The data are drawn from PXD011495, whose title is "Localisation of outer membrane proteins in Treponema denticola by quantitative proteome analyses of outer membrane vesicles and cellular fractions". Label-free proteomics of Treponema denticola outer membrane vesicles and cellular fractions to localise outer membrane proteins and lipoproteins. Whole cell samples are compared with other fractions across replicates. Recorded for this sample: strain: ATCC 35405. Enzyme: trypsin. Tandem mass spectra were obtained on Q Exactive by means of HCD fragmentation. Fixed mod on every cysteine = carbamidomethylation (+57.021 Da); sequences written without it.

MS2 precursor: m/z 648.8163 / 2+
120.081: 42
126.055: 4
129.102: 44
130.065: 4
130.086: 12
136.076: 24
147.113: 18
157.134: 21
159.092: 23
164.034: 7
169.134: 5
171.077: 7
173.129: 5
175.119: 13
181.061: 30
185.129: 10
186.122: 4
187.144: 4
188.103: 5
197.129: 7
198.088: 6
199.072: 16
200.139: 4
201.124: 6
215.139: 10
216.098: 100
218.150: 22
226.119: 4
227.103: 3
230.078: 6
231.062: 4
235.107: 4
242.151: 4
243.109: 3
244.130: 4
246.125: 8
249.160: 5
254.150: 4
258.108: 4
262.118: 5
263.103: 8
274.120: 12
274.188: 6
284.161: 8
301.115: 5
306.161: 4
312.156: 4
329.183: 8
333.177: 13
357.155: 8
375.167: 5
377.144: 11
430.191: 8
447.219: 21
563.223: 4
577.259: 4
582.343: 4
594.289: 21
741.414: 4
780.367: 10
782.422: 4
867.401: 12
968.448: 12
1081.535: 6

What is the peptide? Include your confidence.
SQLTSWFNDAK (firm)

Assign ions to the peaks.
mz,ion
147.113,y1+
218.150,y2+
333.177,y3+
447.219,y4+
594.289,y5+
780.367,y6+
867.401,y7+
968.448,y8+
1081.535,y9+
216.098,b2+
329.183,b3+
129.102,y1-H2O+
130.086,y1-NH3+
200.139,y2-H2O+
201.124,y2-NH3+
430.191,y4-NH3+
577.259,y5-NH3+
198.088,b2-H2O+
199.072,b2-NH3+
312.156,b3-NH3+
188.103,a2+
187.144,int LT-CO
197.129,int LT-H2O
215.139,int LT
230.078,int ND
242.151,int QL
246.125,int SW-CO
262.118,int FN
274.120,int SW
301.115,int NDA
357.155,int TSW-H2O
375.167,int TSW
377.144,int FND
563.223,int WFND
120.081,immonium F
159.092,immonium W

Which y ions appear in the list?
y1, y2, y3, y4, y5, y6, y7, y8 and y9.

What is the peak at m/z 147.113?
The ion y1+ accounts for m/z 147.113: the last residue (K), charge 1+.